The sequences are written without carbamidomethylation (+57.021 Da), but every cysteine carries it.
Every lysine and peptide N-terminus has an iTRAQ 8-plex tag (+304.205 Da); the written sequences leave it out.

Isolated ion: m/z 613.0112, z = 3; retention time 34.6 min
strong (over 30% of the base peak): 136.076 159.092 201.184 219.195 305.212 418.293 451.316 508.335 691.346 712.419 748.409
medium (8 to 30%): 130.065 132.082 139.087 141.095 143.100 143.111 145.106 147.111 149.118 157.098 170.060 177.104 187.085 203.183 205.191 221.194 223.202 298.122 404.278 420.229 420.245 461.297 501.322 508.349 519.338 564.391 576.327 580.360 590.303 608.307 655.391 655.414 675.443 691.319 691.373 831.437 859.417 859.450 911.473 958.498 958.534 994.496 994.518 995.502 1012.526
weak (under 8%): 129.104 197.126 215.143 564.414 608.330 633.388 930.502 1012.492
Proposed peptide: LTNDYTIGFGK
Chance of being right: 0.99
Chemical formula: C70[13C]14H133N19[15N]2O24
Calculated mass: 1836.0243 Da
Precursor mass error: -6.8 ppm
Bonds covered: 10 of 10
From protein: Integrin beta (ITGB4, A0ABI8ACR6)
Organism: Felis catus
Precursor neutral mass: 1836.012 Da
Stretches of unproven order: none
Fragment annotation:
451.316,y1
748.409,b4
418.293,b1
136.076,imm Y
305.212,whole tag
712.419,y4
508.335,y2
911.473,b5
655.414,y3
519.338,b2
994.518,b6-H2O
501.322,b2-H2O
995.502,b6-NH3
1012.526,b6
633.388,b3

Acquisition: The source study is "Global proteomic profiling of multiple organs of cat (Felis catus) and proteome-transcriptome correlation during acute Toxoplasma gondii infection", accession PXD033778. Taxon: Felis catus. The sample: time: 7 days post-infection. Peptides were produced with trypsin as the protease. The experiment used TripleTOF 5600 as its mass spectrometer.